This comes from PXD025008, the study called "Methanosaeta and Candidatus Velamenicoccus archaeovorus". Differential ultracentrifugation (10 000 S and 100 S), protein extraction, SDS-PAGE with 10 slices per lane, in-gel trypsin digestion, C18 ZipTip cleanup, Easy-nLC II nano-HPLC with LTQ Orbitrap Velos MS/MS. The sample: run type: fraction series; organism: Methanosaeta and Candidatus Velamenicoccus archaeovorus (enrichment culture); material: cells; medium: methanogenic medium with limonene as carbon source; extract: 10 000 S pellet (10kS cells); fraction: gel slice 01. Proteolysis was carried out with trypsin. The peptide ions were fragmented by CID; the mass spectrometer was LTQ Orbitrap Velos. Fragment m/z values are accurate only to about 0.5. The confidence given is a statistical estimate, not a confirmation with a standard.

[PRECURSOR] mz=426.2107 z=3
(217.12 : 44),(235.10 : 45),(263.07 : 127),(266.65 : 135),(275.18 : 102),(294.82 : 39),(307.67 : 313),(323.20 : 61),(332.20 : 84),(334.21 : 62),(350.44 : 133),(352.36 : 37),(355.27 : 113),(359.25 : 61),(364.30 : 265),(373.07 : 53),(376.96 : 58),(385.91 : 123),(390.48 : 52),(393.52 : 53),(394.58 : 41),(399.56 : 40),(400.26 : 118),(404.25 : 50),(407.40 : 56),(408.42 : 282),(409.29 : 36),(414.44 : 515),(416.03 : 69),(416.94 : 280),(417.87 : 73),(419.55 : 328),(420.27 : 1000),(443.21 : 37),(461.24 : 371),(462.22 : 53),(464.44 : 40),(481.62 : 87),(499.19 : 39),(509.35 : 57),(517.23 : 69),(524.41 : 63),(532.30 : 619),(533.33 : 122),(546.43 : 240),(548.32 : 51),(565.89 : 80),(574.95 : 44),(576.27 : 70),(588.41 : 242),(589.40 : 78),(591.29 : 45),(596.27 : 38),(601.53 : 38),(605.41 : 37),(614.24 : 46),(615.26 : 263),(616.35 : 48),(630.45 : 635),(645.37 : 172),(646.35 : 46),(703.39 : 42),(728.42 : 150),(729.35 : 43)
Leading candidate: QMKEDLAENAK - very strong, 99%
Mods: none; Formula: C52H89N15O20S; Theoretical neutral mass: 1275.6129 Da; Precursor mass error: -2.1 ppm; Bonds covered: 5 of 10; Precursor neutral mass: 1275.610 Da; Order taken from the database: Q1-E4, N9-K11
Marked peaks: 266.65 is y5++; 307.67 is b5-H2O++; 332.20 is y3+; 364.30 is b6-H2O++; 420.27 is parent-H2O+++; 461.24 is y4+; 462.22 is y4+ 13C; 517.23 is b4+; 532.30 is y5+; 533.33 is y5+ 13C; 645.37 is y6+; 646.35 is y6+ 13C